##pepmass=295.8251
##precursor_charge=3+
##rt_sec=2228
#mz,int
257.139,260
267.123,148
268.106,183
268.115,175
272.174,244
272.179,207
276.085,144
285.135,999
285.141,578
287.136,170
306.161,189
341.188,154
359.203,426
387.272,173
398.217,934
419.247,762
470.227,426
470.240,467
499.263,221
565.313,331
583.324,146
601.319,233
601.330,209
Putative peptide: FHIESPR (90%)
Bonds covered: 4 of 6
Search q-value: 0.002
Protein match: Endolysin (A0A6M4B769)
Order not fixed by the main ion series: F1-H2, P6-R7
Assigned peaks: 272.17: y2; 359.20: y3; 601.33: y5; 285.14: b2; 398.22: b3; 341.19: y3-H2O; 470.24: y4-H2O; 583.32: y5-H2O; 267.12: b2-H2O; 257.14: a2

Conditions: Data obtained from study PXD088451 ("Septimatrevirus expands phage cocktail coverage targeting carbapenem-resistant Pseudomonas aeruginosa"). Proteolysis was carried out with trypsin. The instrument in this experiment was timsTOF HT.